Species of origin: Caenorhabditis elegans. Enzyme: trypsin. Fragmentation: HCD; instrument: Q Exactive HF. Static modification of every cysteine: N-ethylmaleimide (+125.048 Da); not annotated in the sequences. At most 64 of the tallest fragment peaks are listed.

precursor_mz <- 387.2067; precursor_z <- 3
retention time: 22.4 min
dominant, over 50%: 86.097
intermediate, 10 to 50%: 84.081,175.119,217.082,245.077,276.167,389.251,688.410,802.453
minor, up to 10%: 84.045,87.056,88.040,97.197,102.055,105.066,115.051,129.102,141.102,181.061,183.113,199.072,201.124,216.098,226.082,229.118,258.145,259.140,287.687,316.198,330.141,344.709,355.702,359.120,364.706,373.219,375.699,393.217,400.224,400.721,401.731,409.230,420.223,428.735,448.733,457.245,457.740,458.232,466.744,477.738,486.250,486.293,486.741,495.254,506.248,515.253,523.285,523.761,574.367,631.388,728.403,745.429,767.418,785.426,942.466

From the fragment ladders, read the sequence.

Precursor m/z 387.2067, charge 3+, neutral mass 1158.598 Da.

y series read C-terminus first; origin at water plus a proton (19.018):
y1 175.119: +156.101 = R
y2 276.167: +101.048 = T
y3 389.251: +113.084 = L/I
y ion 631.388: +242.137 = possibly E + L/I, or K + N
y ion 688.410: +57.022 = G
y ion 802.453: +114.043 = N
What is left from the last y ion to MH+: 357.15 = a gap (residues unknown)

From these steps alone: {357.15}NG{242.137}LTR. Mass does not tell L from I, so L stands for either.

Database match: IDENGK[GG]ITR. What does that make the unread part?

The gap of 357.15 is IDE, calculated 357.154.
The gap of 242.137 is K[GG], calculated 242.138.
The peptide's calculated mass is 1158.599 Da.

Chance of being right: 99%
Peak identities:
86.097: L/I immonium
389.251: y3
276.167: y2
217.082: DE-CO internal
688.410: y5
245.077: DE internal
802.453: y6
175.119: y1
87.056: N immonium
229.118: b2
201.124: a2
631.388: y4
88.040: D immonium
344.709: y5++
102.055: E immonium
785.426: y6-NH3
401.731: y6++
523.761: y8++
515.253: y8-NH3++
457.245: y7-H2O++
457.740: y7-NH3++
84.045: E-H2O immonium
316.198: y4++
359.120: DEN internal
393.217: y6-NH3++
259.140: y2-NH3